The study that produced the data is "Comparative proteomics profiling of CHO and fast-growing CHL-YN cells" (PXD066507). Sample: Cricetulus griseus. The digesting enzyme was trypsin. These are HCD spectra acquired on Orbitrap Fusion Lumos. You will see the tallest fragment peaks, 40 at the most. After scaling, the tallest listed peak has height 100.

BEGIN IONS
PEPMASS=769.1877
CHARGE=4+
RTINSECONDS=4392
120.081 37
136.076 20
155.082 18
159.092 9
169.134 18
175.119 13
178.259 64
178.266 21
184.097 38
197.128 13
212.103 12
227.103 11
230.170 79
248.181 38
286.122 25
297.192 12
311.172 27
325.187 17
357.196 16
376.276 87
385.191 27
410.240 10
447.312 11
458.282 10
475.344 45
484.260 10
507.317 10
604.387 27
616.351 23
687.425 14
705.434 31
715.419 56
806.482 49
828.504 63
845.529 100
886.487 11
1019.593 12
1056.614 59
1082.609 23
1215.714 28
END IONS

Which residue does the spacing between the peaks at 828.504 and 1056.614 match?
For a gap of 228.110, the match is lysine (K) with succinylation, with residue mass 228.111.

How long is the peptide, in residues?
Residues: 24.

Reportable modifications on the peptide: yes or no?
Yes, specifically a TMT 6/10/11-plex tag on the N-terminus, succinylation on K7 and a TMT 6/10/11-plex tag on K24.

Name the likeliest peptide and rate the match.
{"(tmt)-VETGVLK(succ)PGMVVTFAPVNVTTEVK(tmt)": 0.90}

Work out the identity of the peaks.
{"120.08": "Imm-F", "155.08": "internal PG", "169.13": "internal PV-CO", "197.13": "internal PV", "230.17": "tag ion", "286.12": "internal PGM", "311.17": "internal PVN", "376.28": "y1", "385.19": "internal PGMV", "410.24": "internal PVNV", "458.28": "b2", "475.34": "y2", "484.26": "internal PGMVV", "604.39": "y3", "616.35": "b4", "687.43": "y4-H2O", "705.43": "y4", "715.42": "b5", "806.48": "y5", "828.50": "b6", "1019.59": "y7", "1056.61": "b7", "1215.71": "y9"}

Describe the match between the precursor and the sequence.
Since the calculated m/z is 769.1869, the error works out to +1.0 ppm.

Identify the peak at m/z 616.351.
Peak m/z 616.351 -> b4: the first 4 residues (VETG), charge 1+.

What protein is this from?
Elongation factor 1-alpha 1 (EEF1A1, P62629), residues 267 to 290; it is shared, with other genes numbering 4.

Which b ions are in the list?
b2, b4, b5, b6 and b7.